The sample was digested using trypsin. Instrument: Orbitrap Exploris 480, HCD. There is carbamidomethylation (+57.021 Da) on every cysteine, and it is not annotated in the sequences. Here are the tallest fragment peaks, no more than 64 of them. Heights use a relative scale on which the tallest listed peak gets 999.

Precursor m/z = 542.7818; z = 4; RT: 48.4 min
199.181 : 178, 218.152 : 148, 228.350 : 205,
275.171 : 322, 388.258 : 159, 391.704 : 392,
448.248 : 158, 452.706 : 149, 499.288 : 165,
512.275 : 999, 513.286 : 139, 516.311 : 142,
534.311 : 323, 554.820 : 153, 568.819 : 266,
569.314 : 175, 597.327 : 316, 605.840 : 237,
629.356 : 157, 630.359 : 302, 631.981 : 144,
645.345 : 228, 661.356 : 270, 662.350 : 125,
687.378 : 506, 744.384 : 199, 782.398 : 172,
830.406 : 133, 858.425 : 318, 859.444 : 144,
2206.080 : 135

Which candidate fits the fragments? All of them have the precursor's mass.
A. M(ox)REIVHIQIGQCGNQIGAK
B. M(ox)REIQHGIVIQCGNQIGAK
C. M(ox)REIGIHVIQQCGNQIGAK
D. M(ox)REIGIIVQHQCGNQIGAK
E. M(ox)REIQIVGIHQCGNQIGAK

A; M(ox)REIVHIQIGQCGNQIGAK. Matched b and y ions stand at 15 for A, 9 for B, 9 for C, 9 for D and 9 for E.

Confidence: 98%
Interpreted peaks: 218.152 is y(2); 275.171 is y(3); 388.258 is y(4); 391.704 is b(6)^2+; 448.248 is b(7)^2+; 499.288 is y(5)-NH3; 512.275 is b(8)^2+; 516.311 is y(5); 568.819 is b(9)^2+; 597.327 is b(10)^2+; 630.359 is y(6); 631.981 is b(16)^3+; 645.345 is b(5); 661.356 is b(11)^2+; 687.378 is y(7); 782.398 is b(6)